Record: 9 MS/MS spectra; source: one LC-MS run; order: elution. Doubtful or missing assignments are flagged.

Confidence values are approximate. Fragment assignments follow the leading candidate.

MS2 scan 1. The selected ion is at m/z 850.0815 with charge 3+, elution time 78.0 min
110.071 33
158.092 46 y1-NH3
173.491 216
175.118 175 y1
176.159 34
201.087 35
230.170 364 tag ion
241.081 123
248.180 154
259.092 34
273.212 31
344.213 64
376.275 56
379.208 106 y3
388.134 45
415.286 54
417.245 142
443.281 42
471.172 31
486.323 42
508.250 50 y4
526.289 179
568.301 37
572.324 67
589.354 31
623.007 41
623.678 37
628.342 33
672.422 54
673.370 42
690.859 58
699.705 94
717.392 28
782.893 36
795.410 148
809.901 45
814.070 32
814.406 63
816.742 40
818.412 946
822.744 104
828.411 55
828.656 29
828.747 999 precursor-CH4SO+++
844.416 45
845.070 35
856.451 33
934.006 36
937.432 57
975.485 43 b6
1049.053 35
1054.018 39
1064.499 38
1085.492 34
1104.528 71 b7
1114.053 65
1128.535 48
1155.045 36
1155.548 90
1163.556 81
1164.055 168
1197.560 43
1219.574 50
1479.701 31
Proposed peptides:
* (tmt)-SAETEK(succ)EM(ox)ATMK(tmt)EEFGR	20%
* (tmt)-SAETEK(succ)EMATM(ox)K(tmt)EEFGR	20%
Same sequence; the site is what is uncertain.
Precursor neutral mass: 2547.223 Da

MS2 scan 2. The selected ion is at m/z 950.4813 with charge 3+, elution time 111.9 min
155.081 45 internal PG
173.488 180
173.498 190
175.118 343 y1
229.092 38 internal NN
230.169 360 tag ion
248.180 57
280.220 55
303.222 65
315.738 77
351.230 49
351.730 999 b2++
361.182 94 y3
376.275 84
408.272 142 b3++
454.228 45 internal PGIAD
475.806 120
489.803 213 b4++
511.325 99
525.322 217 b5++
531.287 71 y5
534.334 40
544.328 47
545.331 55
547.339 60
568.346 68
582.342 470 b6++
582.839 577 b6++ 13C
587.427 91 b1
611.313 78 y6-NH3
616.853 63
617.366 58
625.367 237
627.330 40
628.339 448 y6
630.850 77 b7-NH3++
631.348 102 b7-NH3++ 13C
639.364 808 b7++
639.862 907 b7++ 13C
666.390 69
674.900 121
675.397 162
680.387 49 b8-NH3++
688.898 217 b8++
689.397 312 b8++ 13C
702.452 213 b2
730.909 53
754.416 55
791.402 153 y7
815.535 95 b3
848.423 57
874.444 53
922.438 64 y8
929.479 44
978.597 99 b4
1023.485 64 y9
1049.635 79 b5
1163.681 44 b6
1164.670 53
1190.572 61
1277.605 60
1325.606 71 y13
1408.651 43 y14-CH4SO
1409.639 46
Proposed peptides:
* (tmt)-K(tmt)DLYANNVM(ox)SGGTTMYPGIADR picked at isotope +1	85%
Mods: a TMT 6/10/11-plex tag on the N-terminus, a TMT 6/10/11-plex tag on K1 and oxidation on M9
Formula: C117[13C]8H200N30[15N]2O39S2
Precursor neutral mass: 2848.422 Da (M+1 peak)

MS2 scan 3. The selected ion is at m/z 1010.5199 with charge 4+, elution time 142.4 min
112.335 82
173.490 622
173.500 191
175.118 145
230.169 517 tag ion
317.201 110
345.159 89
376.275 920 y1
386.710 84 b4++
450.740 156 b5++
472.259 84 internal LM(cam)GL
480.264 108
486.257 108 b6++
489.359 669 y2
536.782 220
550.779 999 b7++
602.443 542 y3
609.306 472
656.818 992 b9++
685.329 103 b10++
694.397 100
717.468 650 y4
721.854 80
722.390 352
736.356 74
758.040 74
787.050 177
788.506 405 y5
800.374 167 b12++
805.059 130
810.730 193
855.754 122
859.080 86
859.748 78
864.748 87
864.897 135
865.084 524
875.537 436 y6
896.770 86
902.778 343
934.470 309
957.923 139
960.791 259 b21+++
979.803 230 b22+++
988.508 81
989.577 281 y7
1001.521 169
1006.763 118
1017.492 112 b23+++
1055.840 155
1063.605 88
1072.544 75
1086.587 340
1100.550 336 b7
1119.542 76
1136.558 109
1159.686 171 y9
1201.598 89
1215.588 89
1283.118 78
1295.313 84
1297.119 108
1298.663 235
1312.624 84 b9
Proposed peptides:
* (tmt)-QREEQAEPDGTEDADK(tmt)SAYLM(cam)GLNSADLLK(tmt)	35%
* (tmt)-QREEQAEPDGTED(cam)ADK(tmt)SAYLMGLNSADLLK(tmt)	15%
* (tmt)-QREEQAEPDGTEDAD(cam)K(tmt)SAYLMGLNSADLLK(tmt)	15%
Same sequence; the site is what is uncertain.
Precursor neutral mass: 4038.050 Da

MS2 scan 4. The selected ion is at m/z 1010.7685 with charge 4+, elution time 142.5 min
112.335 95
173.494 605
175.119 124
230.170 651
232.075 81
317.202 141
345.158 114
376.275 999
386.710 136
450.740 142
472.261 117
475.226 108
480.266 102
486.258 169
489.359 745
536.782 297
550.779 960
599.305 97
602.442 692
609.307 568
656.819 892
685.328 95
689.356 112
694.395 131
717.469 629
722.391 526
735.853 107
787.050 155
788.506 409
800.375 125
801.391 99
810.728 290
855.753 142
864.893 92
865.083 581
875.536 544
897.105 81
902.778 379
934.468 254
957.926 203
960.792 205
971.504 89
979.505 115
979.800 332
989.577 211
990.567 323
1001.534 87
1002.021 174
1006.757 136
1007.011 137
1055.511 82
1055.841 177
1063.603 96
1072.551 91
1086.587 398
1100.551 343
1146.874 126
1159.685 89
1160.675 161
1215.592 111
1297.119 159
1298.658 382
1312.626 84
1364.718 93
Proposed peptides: no reliable match
Precursor neutral mass: 4039.045 Da

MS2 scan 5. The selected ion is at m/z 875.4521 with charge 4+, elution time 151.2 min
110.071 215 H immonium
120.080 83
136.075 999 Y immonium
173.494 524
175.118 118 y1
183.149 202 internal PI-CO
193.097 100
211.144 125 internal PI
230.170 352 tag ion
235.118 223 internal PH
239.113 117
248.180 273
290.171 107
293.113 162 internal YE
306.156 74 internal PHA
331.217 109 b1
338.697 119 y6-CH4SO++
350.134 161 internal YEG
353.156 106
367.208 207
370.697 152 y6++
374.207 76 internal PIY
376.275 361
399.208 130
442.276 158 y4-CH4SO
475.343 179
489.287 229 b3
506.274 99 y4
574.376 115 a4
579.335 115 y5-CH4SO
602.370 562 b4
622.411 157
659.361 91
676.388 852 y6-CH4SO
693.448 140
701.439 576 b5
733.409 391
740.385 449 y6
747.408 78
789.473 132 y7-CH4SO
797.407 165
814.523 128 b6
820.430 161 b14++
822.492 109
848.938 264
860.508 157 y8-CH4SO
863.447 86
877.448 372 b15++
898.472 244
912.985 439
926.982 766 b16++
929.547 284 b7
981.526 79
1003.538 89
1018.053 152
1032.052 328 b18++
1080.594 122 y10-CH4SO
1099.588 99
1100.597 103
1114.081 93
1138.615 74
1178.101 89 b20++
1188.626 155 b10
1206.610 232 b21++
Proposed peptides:
* (tmt)-TTGIVLDSGDGVTH(cam)NVPIYEGYALPHAIM(ox)R	60%
* (tmt)-TTGIVLDSGDGVTHNVPIYEGYALPH(cam)AIM(ox)R	5%
Same sequence; the site is what is uncertain.
Precursor neutral mass: 3497.779 Da

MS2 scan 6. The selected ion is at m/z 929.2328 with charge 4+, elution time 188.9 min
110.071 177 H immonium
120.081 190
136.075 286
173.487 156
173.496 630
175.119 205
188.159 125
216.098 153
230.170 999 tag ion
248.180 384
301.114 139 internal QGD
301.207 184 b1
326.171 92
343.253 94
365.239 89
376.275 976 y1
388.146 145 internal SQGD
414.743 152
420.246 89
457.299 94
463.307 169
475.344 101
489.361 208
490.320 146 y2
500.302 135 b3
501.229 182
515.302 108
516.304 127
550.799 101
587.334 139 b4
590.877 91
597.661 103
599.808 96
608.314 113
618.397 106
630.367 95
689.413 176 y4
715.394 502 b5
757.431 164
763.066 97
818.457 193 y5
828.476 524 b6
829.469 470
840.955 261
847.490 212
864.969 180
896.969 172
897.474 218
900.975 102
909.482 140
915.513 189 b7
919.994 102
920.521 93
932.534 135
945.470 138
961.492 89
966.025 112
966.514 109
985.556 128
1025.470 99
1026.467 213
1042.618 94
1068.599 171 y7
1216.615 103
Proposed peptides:
* (tmt)-AAQSQLSQGDLVVAIDGVN(deam)TDTMTHLEAQNK(tmt)	50%
* (tmt)-AAQSQLSQGDLVVAIDGVNTDTMTHLEAQNK(tmt) picked at isotope +1	25%
Either deamidation, or the instrument picked a heavier isotope.
Precursor neutral mass: 3712.902 Da

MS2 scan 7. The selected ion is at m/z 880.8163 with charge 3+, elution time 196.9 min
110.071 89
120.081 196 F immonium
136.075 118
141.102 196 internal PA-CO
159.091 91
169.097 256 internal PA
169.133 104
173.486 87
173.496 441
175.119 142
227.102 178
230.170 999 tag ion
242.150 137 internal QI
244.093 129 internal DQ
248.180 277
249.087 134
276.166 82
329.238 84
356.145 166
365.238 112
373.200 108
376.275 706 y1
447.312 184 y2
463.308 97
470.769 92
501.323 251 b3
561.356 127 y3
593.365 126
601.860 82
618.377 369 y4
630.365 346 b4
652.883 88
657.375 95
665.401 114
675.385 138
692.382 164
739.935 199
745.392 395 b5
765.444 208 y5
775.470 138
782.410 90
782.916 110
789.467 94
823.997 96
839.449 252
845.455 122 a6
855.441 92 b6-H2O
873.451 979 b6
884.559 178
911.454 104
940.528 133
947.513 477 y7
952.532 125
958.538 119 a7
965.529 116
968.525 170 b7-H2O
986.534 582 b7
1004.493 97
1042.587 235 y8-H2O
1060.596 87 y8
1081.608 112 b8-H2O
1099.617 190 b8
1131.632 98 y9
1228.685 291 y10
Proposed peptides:
* (tmt)-GTLEDQIIQANPALE(-h2o)AFGNAK(tmt)	85%
Mods: a TMT 6/10/11-plex tag on the N-terminus, dehydration on E15 and a TMT 6/10/11-plex tag on K21
Formula: C112[13C]8H192N28[15N]2O36
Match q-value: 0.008
Precursor neutral mass: 2639.427 Da

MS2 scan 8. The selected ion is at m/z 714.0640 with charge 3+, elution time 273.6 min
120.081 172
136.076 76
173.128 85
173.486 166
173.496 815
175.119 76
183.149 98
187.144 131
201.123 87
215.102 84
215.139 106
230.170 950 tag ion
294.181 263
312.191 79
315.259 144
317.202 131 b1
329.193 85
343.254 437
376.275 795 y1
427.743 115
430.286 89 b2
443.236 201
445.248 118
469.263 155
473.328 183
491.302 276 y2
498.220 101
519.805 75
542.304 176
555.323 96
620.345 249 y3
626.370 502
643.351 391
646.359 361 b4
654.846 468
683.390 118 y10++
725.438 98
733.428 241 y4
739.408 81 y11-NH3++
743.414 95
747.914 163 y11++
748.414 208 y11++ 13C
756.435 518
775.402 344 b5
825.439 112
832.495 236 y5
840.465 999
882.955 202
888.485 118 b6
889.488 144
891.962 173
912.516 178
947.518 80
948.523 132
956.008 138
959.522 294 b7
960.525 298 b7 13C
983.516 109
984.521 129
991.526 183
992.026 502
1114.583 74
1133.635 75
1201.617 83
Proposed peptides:
* (tmt)-SLTDELALVDVLEDK(tmt) plus a sodium ion in place of a proton (+21.982 Da), site not determined	90%
Precursor neutral mass: 2139.170 Da

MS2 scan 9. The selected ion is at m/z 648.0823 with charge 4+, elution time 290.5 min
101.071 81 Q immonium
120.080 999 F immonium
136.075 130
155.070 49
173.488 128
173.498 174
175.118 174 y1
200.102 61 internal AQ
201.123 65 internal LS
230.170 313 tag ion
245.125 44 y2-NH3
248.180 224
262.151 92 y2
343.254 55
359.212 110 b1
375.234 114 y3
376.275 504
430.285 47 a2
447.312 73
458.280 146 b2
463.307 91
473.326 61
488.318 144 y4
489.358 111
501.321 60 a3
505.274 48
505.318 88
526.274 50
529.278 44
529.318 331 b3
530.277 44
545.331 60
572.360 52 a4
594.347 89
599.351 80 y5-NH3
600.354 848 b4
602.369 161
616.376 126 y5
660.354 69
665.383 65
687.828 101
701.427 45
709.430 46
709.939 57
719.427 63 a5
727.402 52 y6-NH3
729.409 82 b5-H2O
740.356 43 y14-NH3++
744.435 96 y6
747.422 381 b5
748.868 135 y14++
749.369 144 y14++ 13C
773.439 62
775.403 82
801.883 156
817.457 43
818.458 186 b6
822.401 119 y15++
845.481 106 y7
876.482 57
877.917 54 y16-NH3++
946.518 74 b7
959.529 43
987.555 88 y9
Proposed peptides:
* (tmt)-EVAAFAQFGSDLDAATQQLLSR + a sodium ion in place of a proton (+21.982 Da) (site open)	90%
Precursor neutral mass: 2588.300 Da

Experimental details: The sample was obtained from Sus scrofa domesticus. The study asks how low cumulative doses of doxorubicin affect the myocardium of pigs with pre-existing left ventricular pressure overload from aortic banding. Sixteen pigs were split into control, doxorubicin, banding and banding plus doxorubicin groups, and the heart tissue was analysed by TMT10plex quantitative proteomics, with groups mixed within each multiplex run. Experimental condition: strain: Large White; material: myocardial tissue. Peptides were generated by digestion with trypsin. Spectra were acquired by HCD fragmentation; the instrument was Orbitrap Fusion.